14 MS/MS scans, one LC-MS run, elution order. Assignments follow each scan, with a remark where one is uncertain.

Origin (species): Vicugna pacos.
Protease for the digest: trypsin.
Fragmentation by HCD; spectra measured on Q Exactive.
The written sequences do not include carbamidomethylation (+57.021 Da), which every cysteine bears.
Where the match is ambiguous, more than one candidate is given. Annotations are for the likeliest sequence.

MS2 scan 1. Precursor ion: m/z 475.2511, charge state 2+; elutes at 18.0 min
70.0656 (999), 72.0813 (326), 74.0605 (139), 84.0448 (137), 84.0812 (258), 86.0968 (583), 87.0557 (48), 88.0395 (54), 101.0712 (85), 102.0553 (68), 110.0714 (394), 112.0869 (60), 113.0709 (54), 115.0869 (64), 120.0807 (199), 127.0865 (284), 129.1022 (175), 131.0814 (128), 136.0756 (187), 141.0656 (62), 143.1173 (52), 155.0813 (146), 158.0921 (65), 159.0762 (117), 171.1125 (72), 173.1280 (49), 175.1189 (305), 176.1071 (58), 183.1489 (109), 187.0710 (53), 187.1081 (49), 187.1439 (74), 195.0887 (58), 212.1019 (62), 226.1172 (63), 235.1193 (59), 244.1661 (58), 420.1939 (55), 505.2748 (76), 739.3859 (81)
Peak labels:
mz,ion
72.0813,immonium V
74.0605,immonium T
86.0968,immonium L/I
88.0395,immonium D
112.0869,immonium R-NH3
158.0921,y1-NH3+
175.1189,y1+
Match: GDTTSTVLR
Certainty: 0.60
Other possibilities: nothing close

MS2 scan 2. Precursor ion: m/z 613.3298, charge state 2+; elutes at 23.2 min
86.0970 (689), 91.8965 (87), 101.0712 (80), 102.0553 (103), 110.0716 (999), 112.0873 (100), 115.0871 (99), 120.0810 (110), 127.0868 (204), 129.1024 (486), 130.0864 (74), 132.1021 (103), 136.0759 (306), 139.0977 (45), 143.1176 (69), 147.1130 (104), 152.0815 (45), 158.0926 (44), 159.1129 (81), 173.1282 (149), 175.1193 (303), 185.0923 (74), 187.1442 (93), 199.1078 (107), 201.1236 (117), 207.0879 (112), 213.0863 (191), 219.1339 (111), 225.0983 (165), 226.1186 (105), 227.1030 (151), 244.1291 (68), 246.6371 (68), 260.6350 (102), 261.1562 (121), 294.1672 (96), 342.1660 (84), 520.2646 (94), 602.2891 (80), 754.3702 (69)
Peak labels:
mz,ion
86.0970,immonium L/I
102.0553,immonium E
110.0716,immonium H
129.1024,y1-H2O+
130.0864,y1-NH3+
147.1130,y1+
207.0879,b2-H2O+
225.0983,b2+
244.1291,y2-NH3+
261.1562,y2+
Match: HSTVLENLANK
Certainty: 0.90
Other possibilities: nothing close
Theoretical neutral mass: 1224.6463 Da

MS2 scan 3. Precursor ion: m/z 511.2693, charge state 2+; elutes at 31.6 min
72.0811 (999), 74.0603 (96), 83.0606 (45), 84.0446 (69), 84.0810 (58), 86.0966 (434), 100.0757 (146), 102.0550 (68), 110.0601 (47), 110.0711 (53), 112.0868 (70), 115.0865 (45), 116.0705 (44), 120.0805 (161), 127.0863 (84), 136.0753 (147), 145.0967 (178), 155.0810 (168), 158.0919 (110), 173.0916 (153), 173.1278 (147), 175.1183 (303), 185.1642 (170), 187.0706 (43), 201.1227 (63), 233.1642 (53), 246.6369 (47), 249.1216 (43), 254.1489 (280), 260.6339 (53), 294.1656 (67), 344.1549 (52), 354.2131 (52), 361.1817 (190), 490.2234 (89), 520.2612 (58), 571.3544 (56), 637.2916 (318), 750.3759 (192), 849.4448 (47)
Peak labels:
mz,ion
72.0811,immonium V
74.0603,immonium T
84.0446,immonium E-H2O
86.0966,immonium L/I
102.0550,immonium E
112.0868,immonium R-NH3
120.0805,immonium F
145.0967,a2+
155.0810,b2-H2O+
158.0919,y1-NH3+
173.0916,b2+
173.1278,internal TV-CO
175.1183,y1+
187.0706,internal EG
201.1227,internal TV
254.1489,b3-H2O+
344.1549,y3-NH3+
361.1817,y3+
490.2234,y4+
637.2916,y5+
750.3759,y6+
849.4448,y7+
Match: ATVIFEGER
Certainty: 0.99
Other possibilities: nothing close
Theoretical neutral mass: 1020.5240 Da

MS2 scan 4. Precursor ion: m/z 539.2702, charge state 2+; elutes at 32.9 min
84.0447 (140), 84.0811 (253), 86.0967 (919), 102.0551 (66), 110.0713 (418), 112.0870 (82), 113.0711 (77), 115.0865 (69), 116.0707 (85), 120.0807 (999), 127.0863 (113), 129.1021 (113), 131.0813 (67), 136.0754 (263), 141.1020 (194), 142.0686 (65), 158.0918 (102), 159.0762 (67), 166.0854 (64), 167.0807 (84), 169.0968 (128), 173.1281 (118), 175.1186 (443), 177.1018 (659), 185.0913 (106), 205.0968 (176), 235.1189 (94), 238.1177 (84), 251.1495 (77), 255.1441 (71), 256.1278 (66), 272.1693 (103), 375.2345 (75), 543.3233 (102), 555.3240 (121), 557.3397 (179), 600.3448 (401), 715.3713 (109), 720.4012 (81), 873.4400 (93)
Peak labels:
mz,ion
86.0967,immonium L/I
112.0870,immonium R-NH3
120.0807,immonium F
131.0813,internal GT-CO
141.1020,internal PA-CO
158.0918,y1-NH3+
159.0762,internal GT
169.0968,internal PA
175.1186,y1+
177.1018,a2+
205.0968,b2+
238.1177,internal PAS-H2O
256.1278,internal PAS
375.2345,y3+
543.3233,y5+
600.3448,y6+
715.3713,y7+
873.4400,y9+
Match: GFGTDGPASIR
Certainty: 0.99
Other possibilities: nothing close
Theoretical neutral mass: 1076.5251 Da

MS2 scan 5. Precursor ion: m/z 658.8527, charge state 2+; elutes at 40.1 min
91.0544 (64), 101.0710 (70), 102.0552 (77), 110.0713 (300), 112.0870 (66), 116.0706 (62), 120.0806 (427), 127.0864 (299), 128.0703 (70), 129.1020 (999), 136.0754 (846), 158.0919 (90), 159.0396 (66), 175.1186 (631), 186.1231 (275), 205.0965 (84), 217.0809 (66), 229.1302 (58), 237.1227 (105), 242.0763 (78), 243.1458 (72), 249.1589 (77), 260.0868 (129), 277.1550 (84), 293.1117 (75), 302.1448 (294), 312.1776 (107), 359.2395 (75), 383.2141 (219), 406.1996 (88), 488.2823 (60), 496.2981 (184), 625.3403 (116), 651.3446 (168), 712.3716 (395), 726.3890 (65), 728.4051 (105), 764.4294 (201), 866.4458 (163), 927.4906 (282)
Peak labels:
mz,ion
102.0552,immonium E
112.0870,immonium R-NH3
120.0806,immonium F
136.0754,immonium Y
158.0919,y1-NH3+
175.1186,y1+
205.0965,b2+
229.1302,y2-NH3+
243.1458,internal GGK
359.2395,y3+
406.1996,internal LYE
488.2823,y4+
651.3446,y5+
764.4294,y6+
927.4906,y7+
Match: FGGKYLYEIAR
Certainty: 0.99
Other possibilities: nothing close
Theoretical neutral mass: 1315.6925 Da

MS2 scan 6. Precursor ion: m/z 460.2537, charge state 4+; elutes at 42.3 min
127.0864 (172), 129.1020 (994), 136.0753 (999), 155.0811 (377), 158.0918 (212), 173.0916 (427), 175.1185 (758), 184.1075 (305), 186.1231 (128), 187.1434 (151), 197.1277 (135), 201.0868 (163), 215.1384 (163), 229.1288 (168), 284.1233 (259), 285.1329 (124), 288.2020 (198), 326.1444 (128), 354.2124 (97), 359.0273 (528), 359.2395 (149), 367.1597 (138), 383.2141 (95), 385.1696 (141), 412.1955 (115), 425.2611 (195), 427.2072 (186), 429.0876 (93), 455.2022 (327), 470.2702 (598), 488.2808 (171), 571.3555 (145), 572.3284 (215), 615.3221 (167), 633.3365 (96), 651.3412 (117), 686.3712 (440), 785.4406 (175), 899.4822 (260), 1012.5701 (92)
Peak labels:
mz,ion
158.0918,y1-NH3+
173.0916,a2+
175.1185,y1+
201.0868,b2+
284.1233,internal PGE
288.2020,y2+
385.1696,internal PGET
425.2611,y3+
572.3284,y4+
686.3712,y5+
785.4406,y6+
899.4822,y7+
1012.5701,y8+
Match: AELKPGETLNVNFHLR
Certainty: 0.99
Other possibilities: nothing close
Theoretical neutral mass: 1836.9846 Da

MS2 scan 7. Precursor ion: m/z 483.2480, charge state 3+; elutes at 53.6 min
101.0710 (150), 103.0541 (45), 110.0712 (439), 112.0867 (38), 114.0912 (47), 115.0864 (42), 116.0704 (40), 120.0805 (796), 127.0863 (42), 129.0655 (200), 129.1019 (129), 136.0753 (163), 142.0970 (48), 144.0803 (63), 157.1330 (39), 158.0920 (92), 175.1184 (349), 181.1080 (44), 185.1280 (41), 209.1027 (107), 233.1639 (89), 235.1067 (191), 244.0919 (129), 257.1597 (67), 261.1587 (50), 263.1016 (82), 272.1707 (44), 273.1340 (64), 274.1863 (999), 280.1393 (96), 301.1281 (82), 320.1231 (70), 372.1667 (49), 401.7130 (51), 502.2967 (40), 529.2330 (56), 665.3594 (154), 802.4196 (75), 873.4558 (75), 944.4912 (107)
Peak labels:
mz,ion
101.0710,a2+
110.0712,immonium H
112.0867,immonium R-NH3
120.0805,immonium F
129.0655,b2+
136.0753,immonium Y
157.1330,internal LA-CO
158.0920,y1-NH3+
175.1184,y1+
181.1080,internal AH-CO
185.1280,internal LA
209.1027,internal AH
233.1639,internal FL-CO
235.1067,internal DF-CO
244.0919,b3+
257.1597,y2-NH3+
261.1587,internal FL
263.1016,internal DF
273.1340,internal HY-CO
274.1863,y2+
280.1393,internal AAH
301.1281,internal HY
320.1231,internal GDF
372.1667,internal AHY
401.7130,y6++
502.2967,y4+
665.3594,y5+
802.4196,y6+
873.4558,y7+
944.4912,y8+
Match: AGDFLAAHYLDVR
Certainty: 0.99
Other possibilities: nothing close
Theoretical neutral mass: 1446.7256 Da

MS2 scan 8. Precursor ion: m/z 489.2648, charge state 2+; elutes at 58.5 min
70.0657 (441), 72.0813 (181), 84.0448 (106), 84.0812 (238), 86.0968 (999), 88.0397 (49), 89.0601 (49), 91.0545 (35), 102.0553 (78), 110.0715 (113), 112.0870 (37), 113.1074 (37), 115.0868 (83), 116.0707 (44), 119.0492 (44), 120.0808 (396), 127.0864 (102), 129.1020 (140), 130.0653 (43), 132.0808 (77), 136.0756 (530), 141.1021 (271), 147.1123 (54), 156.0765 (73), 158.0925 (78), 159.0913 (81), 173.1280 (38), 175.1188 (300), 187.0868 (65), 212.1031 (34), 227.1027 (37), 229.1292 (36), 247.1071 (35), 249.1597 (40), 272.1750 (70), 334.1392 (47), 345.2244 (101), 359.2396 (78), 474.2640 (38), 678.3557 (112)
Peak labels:
mz,ion
72.0813,immonium V
86.0968,immonium L/I
88.0397,immonium D
112.0870,immonium R-NH3
120.0808,immonium F
158.0925,y1-NH3+
159.0913,immonium W
175.1188,y1+
272.1750,a2+
334.1392,internal AFD
345.2244,y3+
678.3557,y6+
Match: LWAFDAVR
Certainty: 0.90
Other possibilities: nothing close
Theoretical neutral mass: 976.5131 Da

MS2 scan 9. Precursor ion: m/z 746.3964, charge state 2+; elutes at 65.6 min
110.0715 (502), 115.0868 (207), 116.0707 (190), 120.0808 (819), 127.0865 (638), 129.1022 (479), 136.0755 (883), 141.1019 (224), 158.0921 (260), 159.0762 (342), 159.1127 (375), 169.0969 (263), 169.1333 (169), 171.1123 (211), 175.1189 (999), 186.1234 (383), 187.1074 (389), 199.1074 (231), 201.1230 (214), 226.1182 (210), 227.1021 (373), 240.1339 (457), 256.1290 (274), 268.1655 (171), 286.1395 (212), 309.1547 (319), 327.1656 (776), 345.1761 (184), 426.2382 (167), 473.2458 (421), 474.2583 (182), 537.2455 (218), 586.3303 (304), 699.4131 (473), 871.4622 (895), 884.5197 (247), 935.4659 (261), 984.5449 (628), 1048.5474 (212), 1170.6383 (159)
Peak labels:
mz,ion
158.0921,y1-NH3+
159.0762,b2+
175.1189,y1+
240.1339,b3-H2O+
286.1395,internal LGD
327.1656,b4-H2O+
345.1761,b4+
426.2382,b5-H2O+
473.2458,y5-CH4SO+
537.2455,y5+
586.3303,y6-CH4SO+
699.4131,y7-CH4SO+
871.4622,y9-CH4SO+
935.4659,y9+
984.5449,y10-CH4SO+
1048.5474,y10+
1170.6383,b13+
Match: ASVSVLGDILGSAM(+15.99)R
Certainty: 0.99
Other possibilities: nothing close
Theoretical neutral mass: 1490.7763 Da

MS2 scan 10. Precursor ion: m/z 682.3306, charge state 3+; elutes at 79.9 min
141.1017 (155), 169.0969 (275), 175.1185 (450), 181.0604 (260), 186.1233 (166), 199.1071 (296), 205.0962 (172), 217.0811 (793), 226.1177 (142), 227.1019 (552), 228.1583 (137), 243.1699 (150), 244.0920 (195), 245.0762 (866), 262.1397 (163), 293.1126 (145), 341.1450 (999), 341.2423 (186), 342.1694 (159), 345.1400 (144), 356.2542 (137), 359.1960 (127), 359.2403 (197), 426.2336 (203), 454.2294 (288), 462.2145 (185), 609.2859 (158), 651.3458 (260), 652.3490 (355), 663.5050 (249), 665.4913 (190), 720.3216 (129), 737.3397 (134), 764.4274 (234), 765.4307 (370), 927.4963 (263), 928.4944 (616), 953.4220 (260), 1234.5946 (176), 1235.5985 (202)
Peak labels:
mz,ion
217.0811,a2+
245.0762,b2+
262.1397,y2+
341.1450,internal PEN
345.1400,internal TDQ
454.2294,internal IPEN
462.2145,y4+
609.2859,y5+
720.3216,y6-NH3+
737.3397,y6+
953.4220,y8+
1234.5946,y11+
1235.5985,y11+ M+1
Match: DEIPENLPAITDQFAEDK
Certainty: 0.90
Other possibilities: nothing close
Theoretical neutral mass: 2043.9637 Da

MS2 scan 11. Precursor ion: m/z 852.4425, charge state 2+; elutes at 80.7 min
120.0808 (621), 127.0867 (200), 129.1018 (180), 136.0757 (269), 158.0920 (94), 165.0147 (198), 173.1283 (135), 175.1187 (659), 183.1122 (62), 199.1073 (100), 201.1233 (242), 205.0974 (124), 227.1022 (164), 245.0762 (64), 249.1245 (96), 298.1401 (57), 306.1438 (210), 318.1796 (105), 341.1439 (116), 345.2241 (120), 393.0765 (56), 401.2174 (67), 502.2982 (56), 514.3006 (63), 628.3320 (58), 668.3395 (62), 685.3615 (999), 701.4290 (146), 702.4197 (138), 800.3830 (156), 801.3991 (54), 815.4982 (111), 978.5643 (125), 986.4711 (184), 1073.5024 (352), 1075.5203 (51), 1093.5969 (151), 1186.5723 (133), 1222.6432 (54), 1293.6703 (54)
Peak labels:
mz,ion
120.0808,immonium F
158.0920,y1-NH3+
173.1283,a2+
175.1187,y1+
183.1122,b2-H2O+
201.1233,b2+
205.0974,internal FG
249.1245,internal TF
306.1438,internal TFG
318.1796,internal FGL
341.1439,internal GPGE
345.2241,y3+
628.3320,y6+
668.3395,y7-NH3+
685.3615,y7+
800.3830,y8+
986.4711,y9+
1073.5024,y10+
1186.5723,y11+
Match: VTFGLLSWDGPGEGLR
Certainty: 0.99
Other possibilities: nothing close
Theoretical neutral mass: 1702.8679 Da

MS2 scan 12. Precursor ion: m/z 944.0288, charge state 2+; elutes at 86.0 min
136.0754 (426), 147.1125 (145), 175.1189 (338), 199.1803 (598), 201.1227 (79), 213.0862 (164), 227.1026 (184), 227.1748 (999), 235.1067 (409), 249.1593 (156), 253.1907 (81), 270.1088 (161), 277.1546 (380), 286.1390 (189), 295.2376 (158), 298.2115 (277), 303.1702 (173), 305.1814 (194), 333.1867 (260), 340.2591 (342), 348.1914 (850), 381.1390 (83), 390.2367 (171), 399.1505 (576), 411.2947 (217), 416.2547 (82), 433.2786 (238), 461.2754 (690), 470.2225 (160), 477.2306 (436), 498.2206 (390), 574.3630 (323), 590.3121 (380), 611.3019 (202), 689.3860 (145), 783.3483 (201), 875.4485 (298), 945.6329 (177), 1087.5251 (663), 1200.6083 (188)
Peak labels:
mz,ion
136.0754,immonium Y
147.1125,y1+
199.1803,a2+
201.1227,y2-NH3+
213.0862,internal PD
227.1748,b2+
235.1067,internal YA
249.1593,internal IY-CO
270.1088,internal PDG
277.1546,internal IY
286.1390,internal GEV
298.2115,internal AIL
305.1814,y3+
340.2591,b3+
348.1914,internal IYA
390.2367,internal LIY
399.1505,internal PDGE
461.2754,internal LIYA
477.2306,y5+
498.2206,internal PDGEV
574.3630,b5+
590.3121,y6+
611.3019,internal PDGEVI
689.3860,y7+
875.4485,y9+
1087.5251,y11+
1200.6083,y12+
Match: LLIYAILPDGEVIGDSAK
Certainty: 0.98
Other possibilities: nothing close
Theoretical neutral mass: 1886.0401 Da

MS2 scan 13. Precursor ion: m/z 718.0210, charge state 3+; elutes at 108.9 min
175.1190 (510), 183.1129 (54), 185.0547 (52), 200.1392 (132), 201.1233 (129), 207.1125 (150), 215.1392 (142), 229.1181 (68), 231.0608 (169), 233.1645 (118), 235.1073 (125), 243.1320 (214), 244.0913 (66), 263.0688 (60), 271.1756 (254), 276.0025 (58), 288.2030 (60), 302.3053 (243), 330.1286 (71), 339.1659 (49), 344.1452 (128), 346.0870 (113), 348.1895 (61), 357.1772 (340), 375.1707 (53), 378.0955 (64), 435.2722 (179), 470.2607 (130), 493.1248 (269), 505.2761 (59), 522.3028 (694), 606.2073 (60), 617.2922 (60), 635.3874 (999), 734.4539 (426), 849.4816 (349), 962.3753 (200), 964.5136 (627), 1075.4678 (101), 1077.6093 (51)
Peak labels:
mz,ion
175.1190,y1+
183.1129,internal IS-H2O
201.1233,internal IS
207.1125,internal SF-CO
215.1392,a2+
229.1181,internal DL
231.0608,internal DD
235.1073,internal SF
243.1320,b2+
244.0913,internal EN
263.0688,internal M(+15.99)D
271.1756,y2-NH3+
288.2030,y2+
330.1286,internal DDV
339.1659,b3-H2O+
344.1452,internal DDL
346.0870,internal DDD
348.1895,internal ISF
357.1772,b3+
375.1707,internal NIM(+15.99)
378.0955,internal M(+15.99)DD
435.2722,y3+
470.2607,b4+
493.1248,internal M(+15.99)DDD
505.2761,y4-NH3+
522.3028,y4+
617.2922,b5+
635.3874,y5+
734.4539,y6+
849.4816,y7+
962.3753,b8+
964.5136,y8+
1075.4678,b9+
Match: IENIM(+15.99)DDDLIDDVISFIR
Certainty: 0.99
Other possibilities: nothing close
Theoretical neutral mass: 2151.0406 Da

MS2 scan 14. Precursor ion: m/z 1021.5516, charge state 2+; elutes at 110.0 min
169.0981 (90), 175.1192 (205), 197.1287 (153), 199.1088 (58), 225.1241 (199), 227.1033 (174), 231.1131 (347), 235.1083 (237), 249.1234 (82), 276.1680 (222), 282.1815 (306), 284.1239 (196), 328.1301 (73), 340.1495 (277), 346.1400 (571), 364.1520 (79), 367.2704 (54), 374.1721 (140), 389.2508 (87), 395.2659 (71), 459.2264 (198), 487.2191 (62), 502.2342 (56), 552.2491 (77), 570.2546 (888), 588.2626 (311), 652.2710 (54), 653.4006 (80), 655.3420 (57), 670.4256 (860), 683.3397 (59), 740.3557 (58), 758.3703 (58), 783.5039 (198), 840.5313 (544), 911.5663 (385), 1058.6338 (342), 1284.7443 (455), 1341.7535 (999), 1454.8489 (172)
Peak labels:
mz,ion
169.0981,internal PA
175.1192,y1+
197.1287,a2+
199.1088,internal PE-CO
225.1241,b2+
227.1033,internal PE
231.1131,internal FT-H2O
249.1234,internal FT
276.1680,y2+
282.1815,internal LPA
284.1239,internal GPE
340.1495,b3+
346.1400,internal DFT-H2O
364.1520,internal DFT
374.1721,internal PEF
389.2508,y3+
395.2659,internal LPAL
459.2264,a4+
487.2191,b4+
570.2546,b5-H2O+
588.2626,b5+
653.4006,y6-NH3+
670.4256,y6+
683.3397,b6-H2O+
740.3557,b7-H2O+
758.3703,b7+
783.5039,y7+
840.5313,y8+
911.5663,y9+
1058.6338,y10+
1284.7443,y12+
1341.7535,y13+
1454.8489,y14+
Match: (-17.03)-QLDFTLGPEFAGLPALITR
Certainty: 0.99
Other possibilities: nothing close
Theoretical neutral mass: 2041.0884 Da